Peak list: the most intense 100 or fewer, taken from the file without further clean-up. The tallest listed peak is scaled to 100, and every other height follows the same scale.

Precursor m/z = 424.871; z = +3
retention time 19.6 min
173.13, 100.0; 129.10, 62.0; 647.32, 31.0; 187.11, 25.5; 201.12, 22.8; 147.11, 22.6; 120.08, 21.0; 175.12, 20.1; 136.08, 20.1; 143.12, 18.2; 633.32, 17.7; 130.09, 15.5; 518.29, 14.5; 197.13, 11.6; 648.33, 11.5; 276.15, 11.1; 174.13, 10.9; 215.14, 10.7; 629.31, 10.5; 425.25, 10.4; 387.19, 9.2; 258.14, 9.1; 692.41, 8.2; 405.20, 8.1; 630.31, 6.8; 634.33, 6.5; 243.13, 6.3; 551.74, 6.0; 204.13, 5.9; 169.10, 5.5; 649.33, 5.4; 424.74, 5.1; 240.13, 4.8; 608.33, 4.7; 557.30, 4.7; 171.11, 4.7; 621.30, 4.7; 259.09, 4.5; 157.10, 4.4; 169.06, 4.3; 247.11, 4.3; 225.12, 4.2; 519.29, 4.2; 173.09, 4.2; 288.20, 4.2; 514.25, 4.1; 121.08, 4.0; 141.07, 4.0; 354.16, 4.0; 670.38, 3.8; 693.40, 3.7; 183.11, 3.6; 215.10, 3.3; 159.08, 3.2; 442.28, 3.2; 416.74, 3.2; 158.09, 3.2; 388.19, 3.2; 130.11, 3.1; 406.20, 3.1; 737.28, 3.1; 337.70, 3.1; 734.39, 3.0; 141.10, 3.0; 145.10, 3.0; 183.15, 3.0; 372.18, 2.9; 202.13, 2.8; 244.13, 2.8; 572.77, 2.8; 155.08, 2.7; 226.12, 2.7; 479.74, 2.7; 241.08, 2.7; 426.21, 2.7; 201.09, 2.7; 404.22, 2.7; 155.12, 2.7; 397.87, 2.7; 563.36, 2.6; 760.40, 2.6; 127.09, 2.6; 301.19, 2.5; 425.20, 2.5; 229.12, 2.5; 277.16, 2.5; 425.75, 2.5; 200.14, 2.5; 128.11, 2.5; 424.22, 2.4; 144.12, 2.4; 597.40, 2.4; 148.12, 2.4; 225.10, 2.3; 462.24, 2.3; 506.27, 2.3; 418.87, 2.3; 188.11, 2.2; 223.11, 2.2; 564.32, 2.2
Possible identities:
* QGESHLDAM[Oxidation]LR - 0.90
Mods: oxidation on M9
Formula: C51H85N17O19S
Calculated monoisotopic mass: 1271.5928 Da
Bonds covered: 7 of 10
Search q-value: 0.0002
Measured neutral mass: 1271.591 Da
Order not shown by the fragments: G2-E3, S4-H5, A8-M9
Annotated peaks:
- y1, 175.12
- y2, 288.20
- y4, 506.27
- y5, 621.30
- y6, 734.39
- y8 2+, 479.74
- y10 2+, 572.77
- y4-CH4SO, 442.28
- y5-CH4SO, 557.30
- y6-CH4SO, 670.38
- b2-NH3, 169.06
- a2, 158.09
- precursor-H2O 3+, 418.87

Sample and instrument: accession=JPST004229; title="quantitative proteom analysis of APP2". The sample derives from Arabidopsis thaliana. Protease for the digest: trypsin. The measurements used Orbitrap Exploris 480 as the mass spectrometer and HCD for fragmentation.